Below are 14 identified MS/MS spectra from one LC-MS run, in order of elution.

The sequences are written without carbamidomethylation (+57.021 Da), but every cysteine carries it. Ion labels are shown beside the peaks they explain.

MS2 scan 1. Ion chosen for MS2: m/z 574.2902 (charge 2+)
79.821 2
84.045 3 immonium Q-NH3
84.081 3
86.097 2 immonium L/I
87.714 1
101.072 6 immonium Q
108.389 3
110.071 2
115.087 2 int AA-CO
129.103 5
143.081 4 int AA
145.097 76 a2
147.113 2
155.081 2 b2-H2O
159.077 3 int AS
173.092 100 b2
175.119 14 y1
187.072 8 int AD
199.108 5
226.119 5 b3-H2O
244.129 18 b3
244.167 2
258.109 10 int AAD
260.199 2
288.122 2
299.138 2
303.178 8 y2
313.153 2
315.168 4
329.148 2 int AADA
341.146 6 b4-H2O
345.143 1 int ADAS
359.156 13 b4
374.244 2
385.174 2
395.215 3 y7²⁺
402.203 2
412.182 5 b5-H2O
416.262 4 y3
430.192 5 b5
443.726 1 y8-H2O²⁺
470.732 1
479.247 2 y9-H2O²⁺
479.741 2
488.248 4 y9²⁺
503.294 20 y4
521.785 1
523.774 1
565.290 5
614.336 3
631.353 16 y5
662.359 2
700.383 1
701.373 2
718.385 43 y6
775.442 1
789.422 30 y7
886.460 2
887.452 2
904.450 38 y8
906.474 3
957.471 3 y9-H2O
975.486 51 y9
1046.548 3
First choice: TAADASQSLQR (99%)
Matched intensity: 88%

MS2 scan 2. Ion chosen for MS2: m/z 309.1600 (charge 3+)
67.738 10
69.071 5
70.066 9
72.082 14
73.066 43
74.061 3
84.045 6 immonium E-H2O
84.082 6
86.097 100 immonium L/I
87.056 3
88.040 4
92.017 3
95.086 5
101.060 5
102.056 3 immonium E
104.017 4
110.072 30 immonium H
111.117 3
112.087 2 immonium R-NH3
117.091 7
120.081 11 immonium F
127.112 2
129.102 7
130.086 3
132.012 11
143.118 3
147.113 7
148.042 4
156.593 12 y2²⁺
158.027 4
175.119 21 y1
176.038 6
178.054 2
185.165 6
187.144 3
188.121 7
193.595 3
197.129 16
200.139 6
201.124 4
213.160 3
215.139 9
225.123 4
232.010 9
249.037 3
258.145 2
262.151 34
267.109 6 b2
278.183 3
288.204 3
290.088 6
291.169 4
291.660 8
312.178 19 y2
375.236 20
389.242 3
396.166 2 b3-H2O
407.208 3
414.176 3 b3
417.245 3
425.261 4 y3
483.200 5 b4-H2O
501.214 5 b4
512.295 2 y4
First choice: HEFSLHR (98%)
Matched intensity: 41%

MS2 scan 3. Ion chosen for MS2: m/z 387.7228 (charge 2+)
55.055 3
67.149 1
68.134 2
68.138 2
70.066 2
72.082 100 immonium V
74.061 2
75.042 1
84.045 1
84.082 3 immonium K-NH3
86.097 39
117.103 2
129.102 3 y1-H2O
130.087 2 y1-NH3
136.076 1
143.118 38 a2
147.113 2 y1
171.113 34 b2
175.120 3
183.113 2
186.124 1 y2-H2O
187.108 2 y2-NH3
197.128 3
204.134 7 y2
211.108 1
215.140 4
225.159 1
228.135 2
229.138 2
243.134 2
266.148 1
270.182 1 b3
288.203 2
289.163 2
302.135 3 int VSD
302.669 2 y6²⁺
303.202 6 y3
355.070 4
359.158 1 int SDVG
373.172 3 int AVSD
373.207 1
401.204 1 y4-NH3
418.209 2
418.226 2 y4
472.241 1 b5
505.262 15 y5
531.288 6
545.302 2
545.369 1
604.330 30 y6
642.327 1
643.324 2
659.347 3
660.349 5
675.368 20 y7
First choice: VAVSDVGK (99%)
Matched intensity: 72%

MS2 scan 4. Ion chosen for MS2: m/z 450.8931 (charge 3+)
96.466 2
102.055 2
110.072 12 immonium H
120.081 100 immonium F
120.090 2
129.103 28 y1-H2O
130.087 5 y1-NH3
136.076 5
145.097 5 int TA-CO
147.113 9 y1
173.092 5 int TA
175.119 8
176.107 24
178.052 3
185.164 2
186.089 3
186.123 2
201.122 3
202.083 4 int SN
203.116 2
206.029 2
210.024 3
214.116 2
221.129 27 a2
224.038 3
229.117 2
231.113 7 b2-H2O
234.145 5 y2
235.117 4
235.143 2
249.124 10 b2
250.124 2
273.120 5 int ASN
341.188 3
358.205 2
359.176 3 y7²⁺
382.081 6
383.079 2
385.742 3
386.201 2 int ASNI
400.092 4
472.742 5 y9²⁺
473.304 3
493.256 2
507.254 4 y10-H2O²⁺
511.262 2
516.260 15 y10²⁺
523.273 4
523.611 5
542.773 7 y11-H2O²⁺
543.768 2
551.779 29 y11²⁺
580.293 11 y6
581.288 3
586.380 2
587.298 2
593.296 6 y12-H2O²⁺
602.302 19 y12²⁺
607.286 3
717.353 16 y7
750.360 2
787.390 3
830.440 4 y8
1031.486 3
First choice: FTASNIHSASTSK (99%)
Matched intensity: 72%

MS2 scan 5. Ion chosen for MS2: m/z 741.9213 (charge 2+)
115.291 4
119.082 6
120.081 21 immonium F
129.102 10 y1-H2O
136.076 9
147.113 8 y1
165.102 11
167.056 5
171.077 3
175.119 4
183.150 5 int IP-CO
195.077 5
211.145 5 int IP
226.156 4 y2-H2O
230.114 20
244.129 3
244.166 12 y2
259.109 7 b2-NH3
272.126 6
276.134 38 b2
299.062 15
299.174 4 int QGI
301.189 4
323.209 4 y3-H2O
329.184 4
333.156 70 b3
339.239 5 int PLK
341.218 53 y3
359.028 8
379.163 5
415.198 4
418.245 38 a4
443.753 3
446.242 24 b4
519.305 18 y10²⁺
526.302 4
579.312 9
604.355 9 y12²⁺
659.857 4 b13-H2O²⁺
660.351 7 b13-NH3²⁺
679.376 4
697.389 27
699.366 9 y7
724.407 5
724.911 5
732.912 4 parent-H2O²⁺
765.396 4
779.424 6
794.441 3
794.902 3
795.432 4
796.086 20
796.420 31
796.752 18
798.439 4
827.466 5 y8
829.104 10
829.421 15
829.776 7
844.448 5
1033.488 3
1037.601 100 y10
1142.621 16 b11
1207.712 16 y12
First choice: FQGIPLKGETAPPK (99%)
Matched intensity: 62%

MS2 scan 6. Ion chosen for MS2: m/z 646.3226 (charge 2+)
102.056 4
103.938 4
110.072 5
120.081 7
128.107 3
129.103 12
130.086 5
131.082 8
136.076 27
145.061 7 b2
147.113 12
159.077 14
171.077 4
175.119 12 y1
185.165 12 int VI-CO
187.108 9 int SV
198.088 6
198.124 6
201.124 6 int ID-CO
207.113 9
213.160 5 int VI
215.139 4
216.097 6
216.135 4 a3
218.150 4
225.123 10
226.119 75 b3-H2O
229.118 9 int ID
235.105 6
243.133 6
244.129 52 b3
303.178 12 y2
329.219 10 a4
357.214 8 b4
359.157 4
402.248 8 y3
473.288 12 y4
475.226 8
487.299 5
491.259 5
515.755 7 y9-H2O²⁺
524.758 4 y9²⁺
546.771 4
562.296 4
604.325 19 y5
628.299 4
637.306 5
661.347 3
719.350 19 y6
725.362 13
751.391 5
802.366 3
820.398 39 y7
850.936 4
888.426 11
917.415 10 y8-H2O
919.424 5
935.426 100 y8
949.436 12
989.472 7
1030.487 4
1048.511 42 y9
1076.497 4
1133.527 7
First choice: GSVIDTDMAVQR (99%)
Matched intensity: 63%

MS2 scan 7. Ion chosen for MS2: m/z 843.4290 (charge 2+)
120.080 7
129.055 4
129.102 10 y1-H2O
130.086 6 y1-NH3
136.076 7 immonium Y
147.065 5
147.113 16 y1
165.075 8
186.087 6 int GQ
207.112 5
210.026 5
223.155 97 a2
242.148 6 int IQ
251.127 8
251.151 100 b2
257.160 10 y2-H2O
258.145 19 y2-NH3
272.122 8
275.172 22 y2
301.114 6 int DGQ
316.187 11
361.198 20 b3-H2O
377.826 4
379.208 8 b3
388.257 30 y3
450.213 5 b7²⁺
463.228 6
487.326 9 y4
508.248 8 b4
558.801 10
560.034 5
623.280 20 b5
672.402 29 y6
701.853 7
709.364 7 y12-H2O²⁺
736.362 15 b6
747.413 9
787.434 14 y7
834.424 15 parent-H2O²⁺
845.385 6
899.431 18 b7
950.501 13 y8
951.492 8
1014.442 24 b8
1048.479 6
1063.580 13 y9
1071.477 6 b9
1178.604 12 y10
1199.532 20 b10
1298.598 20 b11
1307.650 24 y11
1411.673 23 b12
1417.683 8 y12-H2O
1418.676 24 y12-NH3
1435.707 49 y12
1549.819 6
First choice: HIQEDLYDGQVLQK (99%)
Matched intensity: 85%

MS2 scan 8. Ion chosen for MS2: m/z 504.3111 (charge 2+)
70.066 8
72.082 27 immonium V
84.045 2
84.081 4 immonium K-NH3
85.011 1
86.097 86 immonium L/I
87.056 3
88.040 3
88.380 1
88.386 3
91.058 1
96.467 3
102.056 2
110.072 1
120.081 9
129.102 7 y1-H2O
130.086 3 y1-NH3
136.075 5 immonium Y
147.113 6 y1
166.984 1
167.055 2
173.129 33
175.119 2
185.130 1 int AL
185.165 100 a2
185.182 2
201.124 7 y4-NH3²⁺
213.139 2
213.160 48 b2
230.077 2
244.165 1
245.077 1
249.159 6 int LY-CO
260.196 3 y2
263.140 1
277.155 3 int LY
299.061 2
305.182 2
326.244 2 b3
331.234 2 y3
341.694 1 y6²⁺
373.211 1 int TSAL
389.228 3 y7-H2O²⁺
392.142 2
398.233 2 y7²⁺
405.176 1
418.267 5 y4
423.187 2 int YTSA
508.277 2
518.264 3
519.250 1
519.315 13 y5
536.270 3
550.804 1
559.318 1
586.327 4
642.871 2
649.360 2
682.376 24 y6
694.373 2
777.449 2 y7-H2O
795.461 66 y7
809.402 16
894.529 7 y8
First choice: LVLYTSALK (99%)
Matched intensity: 77%

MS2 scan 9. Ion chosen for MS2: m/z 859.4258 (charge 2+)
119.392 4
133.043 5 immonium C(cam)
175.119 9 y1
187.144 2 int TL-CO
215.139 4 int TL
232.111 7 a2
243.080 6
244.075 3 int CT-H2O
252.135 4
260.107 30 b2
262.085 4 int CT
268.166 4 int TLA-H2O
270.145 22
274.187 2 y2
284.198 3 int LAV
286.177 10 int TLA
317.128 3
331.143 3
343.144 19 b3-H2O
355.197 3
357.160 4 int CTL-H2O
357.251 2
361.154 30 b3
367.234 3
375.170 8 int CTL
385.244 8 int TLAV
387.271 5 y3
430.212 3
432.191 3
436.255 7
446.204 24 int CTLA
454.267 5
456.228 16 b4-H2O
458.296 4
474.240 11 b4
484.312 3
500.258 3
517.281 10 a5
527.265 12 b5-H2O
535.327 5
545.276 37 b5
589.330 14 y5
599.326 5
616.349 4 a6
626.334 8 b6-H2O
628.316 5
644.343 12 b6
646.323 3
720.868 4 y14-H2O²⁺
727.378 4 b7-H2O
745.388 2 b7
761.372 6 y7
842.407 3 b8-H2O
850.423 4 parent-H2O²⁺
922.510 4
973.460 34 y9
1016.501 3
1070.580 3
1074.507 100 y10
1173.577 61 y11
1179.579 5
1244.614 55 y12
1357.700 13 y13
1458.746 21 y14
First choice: VCTLAVTDPGDSDIVR (99%)
Matched intensity: 85%

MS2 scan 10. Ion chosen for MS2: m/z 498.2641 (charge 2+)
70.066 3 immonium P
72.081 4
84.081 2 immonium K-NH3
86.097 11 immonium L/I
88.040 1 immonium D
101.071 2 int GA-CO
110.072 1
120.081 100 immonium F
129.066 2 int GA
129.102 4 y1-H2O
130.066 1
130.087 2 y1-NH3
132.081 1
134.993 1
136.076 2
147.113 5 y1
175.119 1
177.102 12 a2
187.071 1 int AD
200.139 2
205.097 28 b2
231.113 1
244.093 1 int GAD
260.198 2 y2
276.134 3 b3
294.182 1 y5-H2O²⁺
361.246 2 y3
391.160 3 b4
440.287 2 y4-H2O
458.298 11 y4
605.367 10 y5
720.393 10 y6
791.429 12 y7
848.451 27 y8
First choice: FGADFPTLK (99%)
Matched intensity: 95%

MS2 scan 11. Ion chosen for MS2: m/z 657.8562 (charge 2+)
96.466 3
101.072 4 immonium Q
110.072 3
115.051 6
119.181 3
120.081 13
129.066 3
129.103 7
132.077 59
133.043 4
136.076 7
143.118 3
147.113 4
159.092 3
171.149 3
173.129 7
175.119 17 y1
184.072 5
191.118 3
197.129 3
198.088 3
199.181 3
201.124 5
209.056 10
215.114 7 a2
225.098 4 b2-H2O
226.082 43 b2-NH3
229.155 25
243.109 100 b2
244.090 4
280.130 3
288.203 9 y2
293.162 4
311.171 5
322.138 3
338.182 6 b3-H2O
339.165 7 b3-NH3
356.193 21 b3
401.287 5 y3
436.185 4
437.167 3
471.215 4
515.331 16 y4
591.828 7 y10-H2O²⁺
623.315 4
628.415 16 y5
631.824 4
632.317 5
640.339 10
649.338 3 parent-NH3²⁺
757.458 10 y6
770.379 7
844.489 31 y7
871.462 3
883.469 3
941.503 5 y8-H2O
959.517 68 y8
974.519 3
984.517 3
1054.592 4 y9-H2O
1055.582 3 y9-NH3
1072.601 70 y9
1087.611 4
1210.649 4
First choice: NQLDSEINLLR (99%)
Matched intensity: 63%

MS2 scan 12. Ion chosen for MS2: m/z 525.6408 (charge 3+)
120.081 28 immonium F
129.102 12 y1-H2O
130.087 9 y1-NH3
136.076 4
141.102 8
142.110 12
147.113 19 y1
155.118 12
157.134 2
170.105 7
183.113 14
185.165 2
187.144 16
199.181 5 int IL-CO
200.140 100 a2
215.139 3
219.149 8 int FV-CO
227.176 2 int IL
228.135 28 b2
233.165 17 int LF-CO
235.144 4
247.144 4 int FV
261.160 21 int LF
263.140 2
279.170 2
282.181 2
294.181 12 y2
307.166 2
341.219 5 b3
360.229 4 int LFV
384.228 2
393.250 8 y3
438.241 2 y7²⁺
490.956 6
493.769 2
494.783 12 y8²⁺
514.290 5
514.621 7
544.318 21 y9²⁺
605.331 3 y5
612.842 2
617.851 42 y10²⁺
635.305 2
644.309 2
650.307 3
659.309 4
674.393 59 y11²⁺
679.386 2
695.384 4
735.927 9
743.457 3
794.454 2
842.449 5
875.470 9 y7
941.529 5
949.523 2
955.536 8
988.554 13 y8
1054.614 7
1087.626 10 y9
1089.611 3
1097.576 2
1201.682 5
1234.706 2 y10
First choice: NILFVINRPDVFK (99%)
Matched intensity: 71%

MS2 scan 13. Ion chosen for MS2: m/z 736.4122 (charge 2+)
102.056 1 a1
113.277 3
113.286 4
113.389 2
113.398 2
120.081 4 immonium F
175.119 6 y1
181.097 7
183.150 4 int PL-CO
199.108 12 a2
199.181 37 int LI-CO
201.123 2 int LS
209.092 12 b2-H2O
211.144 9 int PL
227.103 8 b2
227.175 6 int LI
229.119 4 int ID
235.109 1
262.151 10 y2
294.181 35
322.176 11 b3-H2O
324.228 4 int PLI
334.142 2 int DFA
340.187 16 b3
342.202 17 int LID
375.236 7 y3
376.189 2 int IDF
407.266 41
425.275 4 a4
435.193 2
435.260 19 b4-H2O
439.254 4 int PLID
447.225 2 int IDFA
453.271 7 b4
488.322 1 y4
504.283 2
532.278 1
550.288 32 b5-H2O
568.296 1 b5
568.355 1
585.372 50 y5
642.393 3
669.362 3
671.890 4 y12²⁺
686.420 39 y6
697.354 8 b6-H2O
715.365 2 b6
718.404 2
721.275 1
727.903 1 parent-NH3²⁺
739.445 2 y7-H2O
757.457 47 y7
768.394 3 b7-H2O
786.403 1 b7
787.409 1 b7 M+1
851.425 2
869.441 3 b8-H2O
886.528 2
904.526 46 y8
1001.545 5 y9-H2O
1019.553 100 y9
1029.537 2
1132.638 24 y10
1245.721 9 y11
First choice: EPLIDFATPILSR (90%) or EPLIDFATPLLSR (10%)
I/L variants: identical fragment masses.
Matched intensity: 84%

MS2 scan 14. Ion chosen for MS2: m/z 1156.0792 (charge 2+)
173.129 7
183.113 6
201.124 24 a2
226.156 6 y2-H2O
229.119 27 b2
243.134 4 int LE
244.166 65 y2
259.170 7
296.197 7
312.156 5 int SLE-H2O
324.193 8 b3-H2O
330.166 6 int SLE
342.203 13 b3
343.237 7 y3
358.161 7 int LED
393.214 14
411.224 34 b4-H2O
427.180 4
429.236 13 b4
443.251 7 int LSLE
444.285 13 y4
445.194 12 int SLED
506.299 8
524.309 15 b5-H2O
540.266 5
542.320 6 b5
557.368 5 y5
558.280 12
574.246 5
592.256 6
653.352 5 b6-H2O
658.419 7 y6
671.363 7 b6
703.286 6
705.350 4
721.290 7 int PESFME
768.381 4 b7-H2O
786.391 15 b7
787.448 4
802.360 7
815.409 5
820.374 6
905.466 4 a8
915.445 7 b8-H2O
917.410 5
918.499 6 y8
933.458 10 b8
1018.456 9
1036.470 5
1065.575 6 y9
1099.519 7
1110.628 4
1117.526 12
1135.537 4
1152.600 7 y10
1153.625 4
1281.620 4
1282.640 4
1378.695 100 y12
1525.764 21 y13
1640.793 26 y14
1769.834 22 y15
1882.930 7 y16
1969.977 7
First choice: EVLSLEDFPESFMETITVPK (99%)
Matched intensity: 75%

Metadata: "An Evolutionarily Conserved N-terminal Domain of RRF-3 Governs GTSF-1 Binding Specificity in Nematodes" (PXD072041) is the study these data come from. Species in the dataset: Caenorhabditis briggsae and Pristionchus pacificus. Gravid adult lysate immunoprecipitation; short SDS-PAGE run, in-gel trypsin digestion, StageTip desalting; nano-LC C18 94 min gradient on Q Exactive Plus, top 10 data-dependent acquisition, label-free quantification with MaxQuant. Experimental condition: material: whole animals (gravid adults); genotype: wild type; treatment: IgG control (rabbit IgG); time: adult; extract: immunoprecipitation. enzyme=trypsin. Spectra were recorded on Q Exactive Plus using HCD fragmentation.